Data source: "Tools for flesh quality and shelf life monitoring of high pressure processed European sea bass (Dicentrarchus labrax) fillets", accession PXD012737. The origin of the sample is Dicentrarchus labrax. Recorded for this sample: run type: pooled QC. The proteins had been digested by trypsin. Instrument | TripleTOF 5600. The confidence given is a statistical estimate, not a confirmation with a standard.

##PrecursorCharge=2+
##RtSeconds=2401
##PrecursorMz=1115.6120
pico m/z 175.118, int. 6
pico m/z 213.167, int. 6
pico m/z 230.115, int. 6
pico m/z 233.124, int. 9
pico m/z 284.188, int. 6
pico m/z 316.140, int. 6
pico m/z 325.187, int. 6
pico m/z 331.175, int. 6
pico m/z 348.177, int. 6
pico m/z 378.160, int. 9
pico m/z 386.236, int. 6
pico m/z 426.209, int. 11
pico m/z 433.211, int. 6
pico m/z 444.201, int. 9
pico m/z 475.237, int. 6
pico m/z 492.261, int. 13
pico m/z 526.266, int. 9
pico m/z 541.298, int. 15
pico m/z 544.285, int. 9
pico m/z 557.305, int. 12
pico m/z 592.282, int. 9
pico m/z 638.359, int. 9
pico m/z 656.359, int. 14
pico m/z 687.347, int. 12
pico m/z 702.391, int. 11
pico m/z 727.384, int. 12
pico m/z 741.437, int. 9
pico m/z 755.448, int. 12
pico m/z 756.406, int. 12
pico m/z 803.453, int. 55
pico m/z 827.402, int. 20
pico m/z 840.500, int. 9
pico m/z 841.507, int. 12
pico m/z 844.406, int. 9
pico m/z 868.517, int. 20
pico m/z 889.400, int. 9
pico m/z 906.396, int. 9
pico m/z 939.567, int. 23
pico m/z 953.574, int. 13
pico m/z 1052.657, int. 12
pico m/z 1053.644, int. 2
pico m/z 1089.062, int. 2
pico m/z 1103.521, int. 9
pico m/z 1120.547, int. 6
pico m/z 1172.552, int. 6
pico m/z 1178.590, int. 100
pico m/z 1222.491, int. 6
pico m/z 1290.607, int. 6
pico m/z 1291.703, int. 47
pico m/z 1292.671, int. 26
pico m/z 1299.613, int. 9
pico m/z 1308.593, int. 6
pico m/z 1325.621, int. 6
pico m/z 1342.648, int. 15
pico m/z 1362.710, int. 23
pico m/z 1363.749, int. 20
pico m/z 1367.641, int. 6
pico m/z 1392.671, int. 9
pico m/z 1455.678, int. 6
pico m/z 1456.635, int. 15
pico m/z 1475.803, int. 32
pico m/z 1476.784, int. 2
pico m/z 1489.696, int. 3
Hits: {"LVDTQVVLALPYDTPIPGYR": 0.90}
Modified residues: none; Formula: C104H164N24O30; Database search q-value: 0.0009
What each peak is: 1178.590 (y10); 803.453 (y7); 1475.803 (y13); 939.567 (b9); 1362.710 (y12); 868.517 (b8); 656.359 (b6); 492.261 (y4); 702.391 (y6); 638.359 (b6-18); 175.118 (y1); 475.237 (y4-17)